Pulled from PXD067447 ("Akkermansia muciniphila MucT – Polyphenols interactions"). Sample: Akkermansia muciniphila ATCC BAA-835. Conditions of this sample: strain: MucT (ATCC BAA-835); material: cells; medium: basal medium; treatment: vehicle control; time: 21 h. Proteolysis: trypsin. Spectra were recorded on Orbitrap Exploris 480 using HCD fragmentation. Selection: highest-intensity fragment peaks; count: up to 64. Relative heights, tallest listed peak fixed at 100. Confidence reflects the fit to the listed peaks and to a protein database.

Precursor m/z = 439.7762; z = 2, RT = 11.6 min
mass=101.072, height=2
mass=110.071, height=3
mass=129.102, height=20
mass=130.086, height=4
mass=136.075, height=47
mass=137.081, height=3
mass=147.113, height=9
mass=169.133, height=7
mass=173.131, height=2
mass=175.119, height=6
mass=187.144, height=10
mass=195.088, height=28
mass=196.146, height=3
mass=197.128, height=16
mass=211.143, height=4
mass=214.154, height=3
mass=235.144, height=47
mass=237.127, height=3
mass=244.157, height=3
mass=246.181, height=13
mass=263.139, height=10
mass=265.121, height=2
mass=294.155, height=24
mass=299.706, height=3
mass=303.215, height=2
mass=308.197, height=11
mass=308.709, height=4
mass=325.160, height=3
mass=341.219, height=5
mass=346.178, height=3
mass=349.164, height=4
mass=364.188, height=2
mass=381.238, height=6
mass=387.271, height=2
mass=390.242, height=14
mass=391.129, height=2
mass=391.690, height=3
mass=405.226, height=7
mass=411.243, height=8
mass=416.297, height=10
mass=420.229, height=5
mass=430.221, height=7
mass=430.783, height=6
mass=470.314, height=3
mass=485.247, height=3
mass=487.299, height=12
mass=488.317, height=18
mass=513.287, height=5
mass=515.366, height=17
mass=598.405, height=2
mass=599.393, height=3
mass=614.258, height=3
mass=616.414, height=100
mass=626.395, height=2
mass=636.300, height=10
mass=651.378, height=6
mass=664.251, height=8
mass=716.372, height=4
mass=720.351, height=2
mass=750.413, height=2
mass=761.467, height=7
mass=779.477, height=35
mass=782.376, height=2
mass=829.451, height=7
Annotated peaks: y1-H2O (129.102), y1-NH3 (130.086), Y immonium (136.075), Y immonium isotope (137.081), y1 (147.113), a2 (235.144), b2 (263.139), YT internal (265.121), y5-H2O++ (299.706), y2 (303.215), y5++ (308.709), b3-H2O (346.178), b3 (364.188), y6-H2O++ (381.238), y6++ (390.242), y3 (416.297), y4 (515.366), y5-H2O (598.405), y5-NH3 (599.393), y5 (616.414), y6-H2O (761.467), y6 (779.477)
Shortlist:
* VYTVLRK - 99%
Modifications: none
Explained intensity: 56%
From protein: YbjN domain-containing protein (Amuc_1940, B2UNN7)
Taxon: Akkermansia muciniphila
Observed mass: 877.538 Da
Order not fixed by the main ion series: none